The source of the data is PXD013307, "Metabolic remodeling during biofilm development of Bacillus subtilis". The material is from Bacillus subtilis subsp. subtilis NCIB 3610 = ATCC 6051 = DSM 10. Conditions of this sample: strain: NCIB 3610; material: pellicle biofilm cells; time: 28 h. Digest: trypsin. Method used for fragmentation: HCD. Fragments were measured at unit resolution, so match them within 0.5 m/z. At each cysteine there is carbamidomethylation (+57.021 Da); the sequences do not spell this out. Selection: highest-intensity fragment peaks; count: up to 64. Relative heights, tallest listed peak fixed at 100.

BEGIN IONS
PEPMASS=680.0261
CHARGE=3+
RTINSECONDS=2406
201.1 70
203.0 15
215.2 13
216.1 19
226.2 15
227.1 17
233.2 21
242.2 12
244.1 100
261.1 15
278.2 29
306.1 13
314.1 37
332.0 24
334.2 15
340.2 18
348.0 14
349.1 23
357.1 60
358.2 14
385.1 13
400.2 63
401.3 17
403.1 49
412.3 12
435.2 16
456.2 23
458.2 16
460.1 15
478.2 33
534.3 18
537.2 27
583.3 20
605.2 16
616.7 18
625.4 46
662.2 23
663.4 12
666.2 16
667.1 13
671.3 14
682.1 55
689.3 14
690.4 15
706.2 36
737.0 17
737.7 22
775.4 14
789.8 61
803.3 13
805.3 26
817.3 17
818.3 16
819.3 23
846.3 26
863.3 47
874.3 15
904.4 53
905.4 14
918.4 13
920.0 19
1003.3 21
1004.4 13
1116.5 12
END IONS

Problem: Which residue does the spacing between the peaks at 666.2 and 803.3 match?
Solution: The residue matching the gap of 137.1 is histidine (H), residue mass 137.1.

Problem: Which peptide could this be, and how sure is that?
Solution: SLLFSQLGGAFNHEHPKR (prob. 99%)

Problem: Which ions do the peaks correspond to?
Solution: 400.2 y3, 537.2 y4, 666.2 y5, 803.3 y6, 625.4 y11++, 682.1 y12++, 789.8 y14++, 863.3 y15++, 201.1 b2, 314.1 b3, 401.3 y3 M+1

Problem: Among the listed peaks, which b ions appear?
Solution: b2 and b3.

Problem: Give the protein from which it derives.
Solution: UDP-N-acetylmuramoyl-L-alanyl-D-glutamate--2,6-diaminopimelate ligase (murE, Q03523), residues 219 to 236.

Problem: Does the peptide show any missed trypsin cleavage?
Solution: The enzyme failed to cut after K17, giving a count of 1.

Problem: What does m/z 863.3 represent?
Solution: The ion at m/z 863.3 is y15++, corresponding to the last 15 residues (FSQLGGAFNHEHPKR), charge 2+.